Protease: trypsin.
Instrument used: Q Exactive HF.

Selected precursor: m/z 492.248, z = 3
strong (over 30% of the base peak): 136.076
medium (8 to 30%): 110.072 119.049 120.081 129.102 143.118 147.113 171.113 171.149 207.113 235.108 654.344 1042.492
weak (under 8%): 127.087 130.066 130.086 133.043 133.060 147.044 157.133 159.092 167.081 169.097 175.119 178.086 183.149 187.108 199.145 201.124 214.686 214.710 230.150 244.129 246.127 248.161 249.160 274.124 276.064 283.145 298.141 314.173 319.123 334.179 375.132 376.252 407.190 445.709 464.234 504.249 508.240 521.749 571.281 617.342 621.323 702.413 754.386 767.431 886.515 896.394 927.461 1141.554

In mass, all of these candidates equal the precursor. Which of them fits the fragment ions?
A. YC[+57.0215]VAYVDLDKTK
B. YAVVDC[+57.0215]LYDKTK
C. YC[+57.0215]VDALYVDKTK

YAVVDC[+57.0215]LYDKTK, candidate B. Series b and y, matched ions: 3 for A, 13 for B and 3 for C.

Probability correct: 0.99
Marked peaks:
147.113  y1
248.161  y2
376.252  y3
654.344  y5
767.431  y6
927.461  y7
464.234  y7^2+
1042.492  y8
521.749  y8^2+
1141.554  y9
571.281  y9^2+
235.108  b2
334.179  b3
129.102  y1-H2O
130.086  y1-NH3
230.150  y2-H2O
207.113  a2
143.118  internal AV-CO
171.113  internal AV
171.149  internal VV-CO
199.145  internal VV
244.129  internal DK
246.127  internal C[+57.0215]L-CO
274.124  internal C[+57.0215]L
276.064  internal DC[+57.0215]
314.173  internal VVD
375.132  internal VDC[+57.0215]
407.190  internal YDK
508.240  internal YDKT
133.043  immonium C(cam)
136.076  immonium Y